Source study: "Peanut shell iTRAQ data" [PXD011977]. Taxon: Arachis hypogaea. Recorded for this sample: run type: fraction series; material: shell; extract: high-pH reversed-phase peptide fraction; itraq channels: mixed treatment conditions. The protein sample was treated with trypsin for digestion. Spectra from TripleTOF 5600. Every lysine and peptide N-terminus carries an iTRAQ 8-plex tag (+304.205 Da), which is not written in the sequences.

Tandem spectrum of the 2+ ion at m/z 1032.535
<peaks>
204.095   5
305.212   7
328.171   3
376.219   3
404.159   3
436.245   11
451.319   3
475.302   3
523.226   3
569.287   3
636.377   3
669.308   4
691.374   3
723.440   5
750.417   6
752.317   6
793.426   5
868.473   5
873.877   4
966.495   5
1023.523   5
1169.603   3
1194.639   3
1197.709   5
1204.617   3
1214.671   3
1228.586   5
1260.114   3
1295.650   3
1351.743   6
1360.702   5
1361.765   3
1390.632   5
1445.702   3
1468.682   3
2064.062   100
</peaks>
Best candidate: MGPTFGAMMISGQK
How sure: fairly confident
PTMs: only the fixed ones
Monoisotopic mass: 2063.0827 Da
Backbone bonds with an ion: 6 of 13
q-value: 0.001
Protein: Thiamine thiazole synthase, chloroplastic (THI1, A0A445DZE5)
Neutral mass: 2063.055 Da
Residues whose order the peaks leave open: G2-T4, F5-A7, S11-Q13
Fragment annotation: 451.32 y1 | 723.44 y4 | 436.25 b1 | 691.37 b4 | 966.50 b7 | 1228.59 b9 | 1023.52 parent-H2O++ | 305.21 cleaved tag